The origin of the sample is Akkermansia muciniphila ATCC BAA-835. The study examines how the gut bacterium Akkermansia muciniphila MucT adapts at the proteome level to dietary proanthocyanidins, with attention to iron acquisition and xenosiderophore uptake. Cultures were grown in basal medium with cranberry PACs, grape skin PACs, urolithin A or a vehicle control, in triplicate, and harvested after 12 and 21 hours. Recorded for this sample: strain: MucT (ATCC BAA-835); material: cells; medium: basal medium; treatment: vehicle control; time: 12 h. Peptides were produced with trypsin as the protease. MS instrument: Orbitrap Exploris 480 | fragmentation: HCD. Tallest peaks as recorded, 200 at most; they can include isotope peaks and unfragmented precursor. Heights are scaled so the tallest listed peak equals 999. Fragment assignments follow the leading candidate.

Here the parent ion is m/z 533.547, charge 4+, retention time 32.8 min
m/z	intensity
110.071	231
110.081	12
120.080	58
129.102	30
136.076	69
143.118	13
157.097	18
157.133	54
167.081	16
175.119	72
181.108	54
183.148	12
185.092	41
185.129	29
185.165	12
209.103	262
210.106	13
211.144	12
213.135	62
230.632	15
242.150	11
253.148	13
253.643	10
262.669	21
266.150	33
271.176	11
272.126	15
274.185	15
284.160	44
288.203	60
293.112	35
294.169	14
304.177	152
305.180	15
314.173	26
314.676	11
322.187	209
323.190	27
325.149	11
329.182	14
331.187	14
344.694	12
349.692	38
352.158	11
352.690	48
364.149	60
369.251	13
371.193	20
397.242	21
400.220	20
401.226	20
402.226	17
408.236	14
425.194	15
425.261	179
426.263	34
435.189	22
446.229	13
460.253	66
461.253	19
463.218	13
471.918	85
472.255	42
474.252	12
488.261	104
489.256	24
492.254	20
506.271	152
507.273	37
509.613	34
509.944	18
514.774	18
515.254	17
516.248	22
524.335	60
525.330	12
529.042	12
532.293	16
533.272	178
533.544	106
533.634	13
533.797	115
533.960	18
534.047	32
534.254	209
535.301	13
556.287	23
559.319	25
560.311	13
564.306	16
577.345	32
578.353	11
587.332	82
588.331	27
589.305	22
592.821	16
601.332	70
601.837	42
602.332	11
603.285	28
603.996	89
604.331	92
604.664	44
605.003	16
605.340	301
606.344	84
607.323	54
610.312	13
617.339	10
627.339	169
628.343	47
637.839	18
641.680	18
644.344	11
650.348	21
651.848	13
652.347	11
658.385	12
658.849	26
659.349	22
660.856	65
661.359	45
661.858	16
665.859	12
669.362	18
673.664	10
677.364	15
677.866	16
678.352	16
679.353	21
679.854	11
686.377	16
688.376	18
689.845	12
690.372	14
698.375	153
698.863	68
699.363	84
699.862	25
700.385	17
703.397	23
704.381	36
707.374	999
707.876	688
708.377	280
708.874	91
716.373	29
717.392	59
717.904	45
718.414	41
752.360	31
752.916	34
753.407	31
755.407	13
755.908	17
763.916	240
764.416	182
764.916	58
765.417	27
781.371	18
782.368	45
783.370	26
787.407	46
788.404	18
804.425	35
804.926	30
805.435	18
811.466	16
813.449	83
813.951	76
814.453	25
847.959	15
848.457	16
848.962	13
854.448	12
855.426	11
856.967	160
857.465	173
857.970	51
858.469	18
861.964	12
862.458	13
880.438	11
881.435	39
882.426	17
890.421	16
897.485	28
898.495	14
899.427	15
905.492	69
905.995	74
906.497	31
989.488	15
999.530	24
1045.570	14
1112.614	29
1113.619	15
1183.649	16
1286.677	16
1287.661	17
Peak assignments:
m/z 175.119: y1
m/z 288.203: y2
m/z 425.261: y3
m/z 213.135: y3++
m/z 524.335: y4
m/z 262.669: y4++
m/z 627.339: y5
m/z 314.173: y5++
m/z 698.375: y6
m/z 349.692: y6++
m/z 811.466: y7
m/z 1045.570: y9
m/z 601.332: y10++
m/z 658.849: y11++
m/z 707.374: y12++
m/z 471.918: y12+++
m/z 763.916: y13++
m/z 509.613: y13+++
m/z 813.449: y14++
m/z 856.967: y15++
m/z 905.492: y16++
m/z 603.996: y16+++
m/z 209.103: b2
m/z 322.187: b3
m/z 506.271: b5
m/z 605.340: b6
m/z 617.339: b11++
m/z 660.856: b12++
m/z 717.392: b13++
m/z 752.916: b14++
m/z 804.425: b15++
m/z 271.176: y2-NH3
m/z 610.312: y5-NH3
m/z 514.774: y9-NH3++
m/z 1183.649: y10-H2O
m/z 592.821: y10-NH3++
m/z 698.863: y12-NH3++
m/z 755.407: y13-NH3++
m/z 847.959: y15-H2O++
m/z 304.177: b3-H2O
m/z 488.261: b5-H2O
m/z 587.332: b6-H2O
m/z 294.169: b6-H2O++
m/z 651.848: b12-H2O++
m/z 181.108: a2
m/z 577.345: a6
m/z 529.042: precursor-H2O++++
m/z 533.544: precursor++++
m/z 157.097: int. PS-CO
m/z 157.133: int. AL-CO
m/z 167.081: int. PS-H2O
m/z 183.148: int. LP-CO
m/z 185.092: int. PS
m/z 185.129: int. AL
m/z 211.144: int. LP
m/z 266.150: int. PSV-H2O
m/z 284.160: int. PSV
m/z 397.242: int. LPSV
m/z 603.285: int. PDRFS
m/z 716.373: int. PDRFSL
m/z 110.071: imm(H)
m/z 120.080: imm(F)
m/z 210.106: b2 M+1
m/z 305.180: b3-H2O M+1
m/z 314.676: y5++ M+1
m/z 323.190: b3 M+1
m/z 426.263: y3 M+1
m/z 472.255: y12+++ M+1
m/z 507.273: b5 M+1
m/z 509.944: y13+++ M+1
m/z 533.797: precursor++++ M+1
m/z 534.047: precursor++++ M+2
m/z 578.353: a6 M+1
m/z 588.331: b6-H2O M+1
m/z 601.837: y10++ M+1
m/z 604.331: y16+++ M+1
m/z 604.664: y16+++ M+2
m/z 605.003: y16+++ M+3
m/z 606.344: b6 M+1
m/z 628.343: y5 M+1
m/z 652.347: b12-H2O++ M+1
m/z 659.349: y11++ M+1
m/z 661.359: b12++ M+1
m/z 661.858: b12++ M+2
m/z 699.363: y12-NH3++ M+1
m/z 699.862: y12-NH3++ M+2
m/z 707.876: y12++ M+1
m/z 708.377: y12++ M+2
m/z 708.874: y12++ M+3
m/z 755.908: y13-NH3++ M+1
m/z 764.416: y13++ M+1
m/z 764.916: y13++ M+2
m/z 765.417: y13++ M+3
m/z 804.926: b15++ M+1
m/z 813.951: y14++ M+1
m/z 814.453: y14++ M+2
m/z 848.457: y15-H2O++ M+1
m/z 848.962: y15-H2O++ M+2
m/z 857.465: y15++ M+1
m/z 857.970: y15++ M+2
m/z 858.469: y15++ M+3
m/z 905.995: y16++ M+1
m/z 906.497: y16++ M+2
Peptide: HALPSVLPDRFSLACVHLR (99%)
Modified residues: none
Chemical formula: C96H155N29O24S
Backbone bonds with an ion: 17 of 18
Protein match: non-specific serine/threonine protein kinase (Amuc_1421, B2UKX1)
Position in protein: 452-470
Species: Akkermansia muciniphila